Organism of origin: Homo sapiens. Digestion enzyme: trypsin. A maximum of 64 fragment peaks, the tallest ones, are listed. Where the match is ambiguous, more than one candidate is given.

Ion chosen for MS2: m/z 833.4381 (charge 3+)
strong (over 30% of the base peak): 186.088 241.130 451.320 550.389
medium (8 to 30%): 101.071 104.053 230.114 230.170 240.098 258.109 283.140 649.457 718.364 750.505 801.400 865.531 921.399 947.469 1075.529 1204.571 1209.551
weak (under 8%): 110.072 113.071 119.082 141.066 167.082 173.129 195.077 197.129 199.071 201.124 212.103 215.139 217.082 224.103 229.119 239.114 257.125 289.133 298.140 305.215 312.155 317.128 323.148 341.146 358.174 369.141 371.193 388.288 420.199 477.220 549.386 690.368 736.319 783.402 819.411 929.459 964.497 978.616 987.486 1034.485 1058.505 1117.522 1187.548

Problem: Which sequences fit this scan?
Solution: {"GAGMPGQHGQITQQELDTVVK(+304.21)": "99%"}

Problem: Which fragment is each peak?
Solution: 550.389 [y2], 451.320 [y1], 186.088 [b3], 101.071 [a2], 649.457 [y3], 230.114 [internal TQ], 240.098 [internal QE-H2O], 750.505 [y4], 865.531 [y5], 258.109 [internal QE], 283.140 [internal PGQ], 104.053 [immonium M], 921.399 [b10], 1034.485 [b11], 420.199 [internal PGQH], 305.215 [tag ion], 217.082 [internal DT], 110.072 [immonium H], 173.129 [internal TV-CO], 212.103 [internal TQ-H2O], 257.125 [internal QQ], 477.220 [internal PGQHG], 323.148 [internal GQH], 736.319 [b8], 197.129 [internal IT-H2O], 358.174 [internal TQQ], 978.616 [y6], 289.133 [a4], 317.128 [b4], 215.139 [internal IT], 229.119 [internal LD], 371.193 [internal QEL], 199.071 [internal DT-H2O], 201.124 [internal TV], 1117.522 [b12-H2O]

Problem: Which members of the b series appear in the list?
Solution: b3, b4, b8, b10 and b11.

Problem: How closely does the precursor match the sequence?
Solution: The calculated value is m/z 833.4379, and the resulting error is +0.2 ppm.

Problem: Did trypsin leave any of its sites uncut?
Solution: Count: 0.

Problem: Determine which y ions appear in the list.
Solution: y1, y2, y3, y4, y5 and y6.